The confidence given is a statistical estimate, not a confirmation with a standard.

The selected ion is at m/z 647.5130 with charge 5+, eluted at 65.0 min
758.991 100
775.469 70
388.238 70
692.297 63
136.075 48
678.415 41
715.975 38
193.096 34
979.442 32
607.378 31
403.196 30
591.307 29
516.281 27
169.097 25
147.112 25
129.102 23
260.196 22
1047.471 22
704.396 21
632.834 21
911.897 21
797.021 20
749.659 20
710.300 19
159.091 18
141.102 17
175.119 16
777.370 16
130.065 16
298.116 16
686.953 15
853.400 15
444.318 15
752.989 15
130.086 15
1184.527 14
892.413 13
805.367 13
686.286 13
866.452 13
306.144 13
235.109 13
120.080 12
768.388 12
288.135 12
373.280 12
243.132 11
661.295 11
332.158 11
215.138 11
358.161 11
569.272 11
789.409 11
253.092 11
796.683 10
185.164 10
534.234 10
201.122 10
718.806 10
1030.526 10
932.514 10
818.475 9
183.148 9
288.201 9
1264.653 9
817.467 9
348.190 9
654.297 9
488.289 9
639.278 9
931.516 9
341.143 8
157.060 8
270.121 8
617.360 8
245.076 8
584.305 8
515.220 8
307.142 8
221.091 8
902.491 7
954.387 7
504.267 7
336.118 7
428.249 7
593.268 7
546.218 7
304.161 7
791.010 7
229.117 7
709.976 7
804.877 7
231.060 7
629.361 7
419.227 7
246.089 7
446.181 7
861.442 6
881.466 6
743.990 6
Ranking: {"QFRDEELEHHDTGLDHDAELAPAYALLK": "99%"}
Calculated mass: 3232.5425 Da
Mass error: -4.3 ppm
Bond coverage: 16 of 27
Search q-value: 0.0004
From protein: NADPH-dependent 3-demethoxyubiquinone 3-hydroxylase, mitochondrial (Coq7, P97478)
Position in protein: 173-200
Taxon: Mus musculus
Observed mass: 3232.529 Da
Ion assignments:
120.080,Imm-F
129.102,y1-H2O+
130.086,y1-NH3+
136.075,Imm-Y
141.102,internal AP-CO
147.112,y1+
169.097,internal AP
201.122,internal LD-CO
215.138,internal EL-CO
229.117,internal LD
243.132,internal EL
245.076,internal DE
253.092,internal HD
260.196,y2+
306.144,internal AYA
332.158,internal PAY
348.190,internal YAL
373.280,y3+
388.238,y7++
403.196,internal APAY
419.227,internal AYAL
444.318,y4+
516.281,internal PAYAL
607.378,y5+
629.361,internal PAYALL
661.295,b10++
678.415,y6+
692.297,b17+++
710.300,b11-NH3++
715.975,b18+++
718.806,b11++
758.991,b19+++
775.469,y7+
796.683,b20+++
797.021,b20+++ isotope
911.897,b15++
1047.471,b8+
1184.527,b9+

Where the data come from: Source species: Mus musculus. Experimental condition: material: male germ cells; fraction: fraction 1. The protein sample was treated with trypsin for digestion. Spectra were recorded on Q Exactive HF using HCD fragmentation.